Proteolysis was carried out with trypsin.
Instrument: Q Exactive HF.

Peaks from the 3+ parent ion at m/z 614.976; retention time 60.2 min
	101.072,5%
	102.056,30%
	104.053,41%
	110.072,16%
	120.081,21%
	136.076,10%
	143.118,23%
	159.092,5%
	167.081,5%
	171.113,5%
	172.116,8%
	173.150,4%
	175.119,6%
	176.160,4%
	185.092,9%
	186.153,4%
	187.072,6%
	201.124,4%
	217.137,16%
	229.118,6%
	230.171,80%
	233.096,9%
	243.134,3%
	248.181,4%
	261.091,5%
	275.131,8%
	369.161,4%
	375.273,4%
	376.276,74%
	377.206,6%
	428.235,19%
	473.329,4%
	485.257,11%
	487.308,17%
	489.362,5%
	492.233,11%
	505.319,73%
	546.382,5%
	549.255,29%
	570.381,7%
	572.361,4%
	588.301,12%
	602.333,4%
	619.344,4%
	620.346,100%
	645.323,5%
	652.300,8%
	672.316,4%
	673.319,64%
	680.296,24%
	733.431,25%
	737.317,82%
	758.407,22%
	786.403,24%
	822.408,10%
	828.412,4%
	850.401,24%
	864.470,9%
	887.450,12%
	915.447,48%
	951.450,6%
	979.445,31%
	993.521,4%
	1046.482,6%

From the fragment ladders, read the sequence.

The precursor's neutral mass is 1841.906 Da, given m/z 614.976 and charge 3+.

The y series is read from the C-terminus and starts from water plus a proton (19.018):
y1 376.276: +357.258 = K(+229.16)
y2 505.319: +129.043 = E
y3 620.346: +115.027 = D
y4 733.431: +113.085 = L/I
y5 864.470: +131.039 = M
y6 993.521: +129.051 = E
Last y ion to whole peptide (MH+): 849.39 = an unread stretch

The b series is read from the N-terminus and starts from a proton (1.007):
b1 377.206: +376.199 = M(+15.99) with the terminal +229.16
b2 492.233: +115.027 = D
b3 549.255: +57.022 = G
b4 680.296: +131.041 = M
b5 737.317: +57.021 = G
b6 850.401: +113.084 = L/I
b7 979.445: +129.044 = E

The peptide matched here is (+229.16)-M(+15.99)DGMGIEMIDEK(+229.16); its mass is calculated as 1841.898 Da. The masses do not tell L from I, so that choice is not read from the ladders.

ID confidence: very strong
Peak identities: imm E (102.056), imm M (104.053), int(GI-CO) (143.118), int(GI) (171.113), int(ID-CO) (201.124), int(ID) (229.118), tag ion (230.171), int(EM-CO) (233.096), int(IE) (243.134), int(EM) (261.091), y1 (376.276), b1 (377.206), b2-CH4SO (428.235), b3-CH4SO (485.257), y2-H2O (487.308), b2 (492.233), y2 (505.319), b3 (549.255), y3-H2O (602.333), y3 (620.346), a4 (652.300), b5-CH4SO (673.319), b4 (680.296), y4 (733.431), b5 (737.317), b6-CH4SO (786.403), a6 (822.408), b6 (850.401), y5 (864.470), b7-CH4SO (915.447), a7 (951.450), b7 (979.445), y6 (993.521), b8-CH4SO (1046.482)